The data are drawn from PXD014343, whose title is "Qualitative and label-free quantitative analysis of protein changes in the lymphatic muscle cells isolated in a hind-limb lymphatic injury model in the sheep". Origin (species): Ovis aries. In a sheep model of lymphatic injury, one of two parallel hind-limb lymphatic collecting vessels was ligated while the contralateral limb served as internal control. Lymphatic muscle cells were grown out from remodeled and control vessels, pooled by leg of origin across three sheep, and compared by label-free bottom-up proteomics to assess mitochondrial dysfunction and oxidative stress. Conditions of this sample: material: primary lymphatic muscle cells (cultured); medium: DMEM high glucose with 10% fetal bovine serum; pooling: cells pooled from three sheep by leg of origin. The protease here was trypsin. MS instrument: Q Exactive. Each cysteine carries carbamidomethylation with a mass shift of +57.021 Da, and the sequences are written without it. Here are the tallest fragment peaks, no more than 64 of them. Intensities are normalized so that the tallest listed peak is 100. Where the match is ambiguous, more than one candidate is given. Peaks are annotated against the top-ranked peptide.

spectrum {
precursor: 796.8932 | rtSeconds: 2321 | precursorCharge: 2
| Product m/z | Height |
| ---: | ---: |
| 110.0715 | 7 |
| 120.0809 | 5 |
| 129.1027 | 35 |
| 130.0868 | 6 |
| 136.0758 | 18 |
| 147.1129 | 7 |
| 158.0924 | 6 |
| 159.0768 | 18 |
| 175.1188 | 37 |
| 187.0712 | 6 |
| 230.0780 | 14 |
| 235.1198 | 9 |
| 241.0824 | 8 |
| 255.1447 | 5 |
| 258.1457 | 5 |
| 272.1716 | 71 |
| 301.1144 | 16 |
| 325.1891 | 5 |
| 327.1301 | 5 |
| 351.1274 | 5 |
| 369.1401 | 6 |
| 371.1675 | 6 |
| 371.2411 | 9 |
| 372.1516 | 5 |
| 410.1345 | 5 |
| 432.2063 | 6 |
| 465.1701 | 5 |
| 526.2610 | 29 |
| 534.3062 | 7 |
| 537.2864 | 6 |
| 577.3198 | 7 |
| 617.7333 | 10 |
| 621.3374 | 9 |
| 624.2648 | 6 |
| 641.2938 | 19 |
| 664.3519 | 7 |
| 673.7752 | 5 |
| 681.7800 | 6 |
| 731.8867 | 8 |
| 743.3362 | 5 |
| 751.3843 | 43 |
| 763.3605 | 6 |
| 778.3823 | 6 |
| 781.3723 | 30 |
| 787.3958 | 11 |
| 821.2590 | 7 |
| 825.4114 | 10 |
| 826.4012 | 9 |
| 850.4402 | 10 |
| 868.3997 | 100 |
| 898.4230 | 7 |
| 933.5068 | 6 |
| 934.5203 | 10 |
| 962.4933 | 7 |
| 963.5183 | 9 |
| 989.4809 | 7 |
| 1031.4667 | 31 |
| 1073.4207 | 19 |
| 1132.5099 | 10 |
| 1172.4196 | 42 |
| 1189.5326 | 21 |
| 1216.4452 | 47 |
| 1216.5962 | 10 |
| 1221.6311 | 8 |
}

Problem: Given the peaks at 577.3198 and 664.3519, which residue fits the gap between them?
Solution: A difference of 87.0321 is observed; it matches serine (S), residue mass 87.0320.

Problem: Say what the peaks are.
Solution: {"147.1129": "y1", "577.3198": "y5", "664.3519": "y6", "751.3843": "y7", "1221.6311": "y12", "187.0712": "b2", "301.1144": "b3", "372.1516": "b4", "743.3362": "b8", "129.1027": "y1-H2O", "130.0868": "y1-NH3", "258.1457": "y2-H2O", "159.0768": "a2"}

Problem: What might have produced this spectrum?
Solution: DANASGNLVSSSTLEK, probability 99%

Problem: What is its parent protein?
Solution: Pro-apoptotic WT1 regulator (PAWR, A0AC11B022), residues 260 to 275 (other genes whose proteins hold it: 1).